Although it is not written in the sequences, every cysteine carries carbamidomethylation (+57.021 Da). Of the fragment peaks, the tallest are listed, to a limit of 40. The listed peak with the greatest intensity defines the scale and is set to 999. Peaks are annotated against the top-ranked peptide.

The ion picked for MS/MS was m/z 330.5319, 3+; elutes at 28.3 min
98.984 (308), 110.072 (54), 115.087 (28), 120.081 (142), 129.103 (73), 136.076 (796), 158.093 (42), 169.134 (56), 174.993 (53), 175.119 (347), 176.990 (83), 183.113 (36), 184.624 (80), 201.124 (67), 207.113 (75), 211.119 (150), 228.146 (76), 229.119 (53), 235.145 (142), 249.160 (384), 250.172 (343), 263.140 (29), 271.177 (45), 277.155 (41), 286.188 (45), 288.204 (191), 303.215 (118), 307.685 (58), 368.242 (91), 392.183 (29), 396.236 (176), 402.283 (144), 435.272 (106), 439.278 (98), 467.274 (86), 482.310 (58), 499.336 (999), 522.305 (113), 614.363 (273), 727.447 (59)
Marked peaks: 175.119: y1 +R, 303.215: y2 +K, 402.283: y3 +V, 499.336: y4 +P, 250.172: y4++, 614.363: y5 +D, 307.685: y5++, 727.447: y6 +I, 263.140: b2 +VY, 158.093: y1-NH3, 286.188: y2-NH3, 482.310: y4-NH3, 235.145: a2, 201.124: int. ID-CO, 229.119: int. ID, 249.160: int. YI-CO, 277.155: int. YI, 392.183: int. YID, 136.076: Imm-Y
Peptide candidates: {"VYIDPVKR": 0.99}
Modified residues: none
Formula: C46H76N12O12
Precursor error: +3.3 ppm
Bonds covered: 6 of 7
Neutral mass: 988.574 Da
Order taken from the database: V1-Y2
Apparently also in the isolation window: ARPAASFLR (3+), giving 228.146: b2, 288.204: y2, 396.236: b4, 435.272: y3, 467.274: b5, 522.305: y4

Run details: Source organism: Cricetulus griseus. The sample: strain: CHO-K1GS (non-antibody producing); material: cell pellet; medium: CD FortiCHO with 4 mM L-glutamine; treatment: cycloheximide before harvest; dose: 100 µg/ml for 5 min; time: 96 h (exponential phase). Peptides were produced with trypsin as the protease. Setup: Orbitrap Eclipse, HCD.